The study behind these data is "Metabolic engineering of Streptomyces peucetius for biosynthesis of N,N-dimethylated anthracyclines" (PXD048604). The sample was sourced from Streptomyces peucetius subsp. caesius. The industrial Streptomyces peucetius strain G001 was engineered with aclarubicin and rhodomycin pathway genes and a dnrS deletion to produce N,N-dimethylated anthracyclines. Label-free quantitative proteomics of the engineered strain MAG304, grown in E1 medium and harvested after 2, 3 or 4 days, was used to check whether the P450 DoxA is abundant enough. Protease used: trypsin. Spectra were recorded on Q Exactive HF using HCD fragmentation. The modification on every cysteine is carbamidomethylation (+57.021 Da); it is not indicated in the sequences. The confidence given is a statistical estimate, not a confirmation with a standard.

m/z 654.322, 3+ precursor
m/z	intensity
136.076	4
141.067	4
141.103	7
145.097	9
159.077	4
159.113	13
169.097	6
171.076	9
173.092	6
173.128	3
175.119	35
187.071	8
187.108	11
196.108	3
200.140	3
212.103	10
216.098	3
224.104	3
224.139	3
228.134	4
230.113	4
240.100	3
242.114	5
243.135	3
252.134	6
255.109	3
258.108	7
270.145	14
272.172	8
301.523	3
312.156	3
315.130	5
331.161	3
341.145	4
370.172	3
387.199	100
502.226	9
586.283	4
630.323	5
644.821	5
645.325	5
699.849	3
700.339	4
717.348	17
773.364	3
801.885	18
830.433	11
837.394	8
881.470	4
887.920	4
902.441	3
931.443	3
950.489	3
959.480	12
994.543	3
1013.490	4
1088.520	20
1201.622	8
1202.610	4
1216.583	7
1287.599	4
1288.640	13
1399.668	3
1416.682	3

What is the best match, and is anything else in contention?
{"VSTAGEQSLEELSKDPDR": 0.99}

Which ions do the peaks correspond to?
387.199 = y3+; 175.119 = y1+; 1088.520 = y9+; 801.885 = y14++; 717.348 = y6+; 270.145 = b3-H2O+; 159.113 = a2+; 1288.640 = y11+; 959.480 = y8+; 830.433 = y7+; 187.108 = b2+; 212.103 = TAG-H2O internal; 145.097 = TA-CO internal; 502.226 = y4+; 837.394 = y15++; 187.071 = GE internal; 1201.622 = y10+; 258.108 = EQ internal; 173.092 = TA internal; 169.097 = b2-H2O+; 630.323 = y5+; 315.130 = GEQ internal; 645.325 = y11++ M+1; 644.821 = y11++; 159.077 = GE-CO internal; 887.920 = y16++; 230.113 = TAG internal; 370.172 = y3-NH3+; 773.364 = y13++; 240.100 = EQ-H2O internal; 243.135 = LE internal; 1416.682 = y12+; 1399.668 = y12-NH3+; 216.098 = QS internal; 931.443 = y17++; 331.161 = SKD internal; 699.849 = y12-H2O++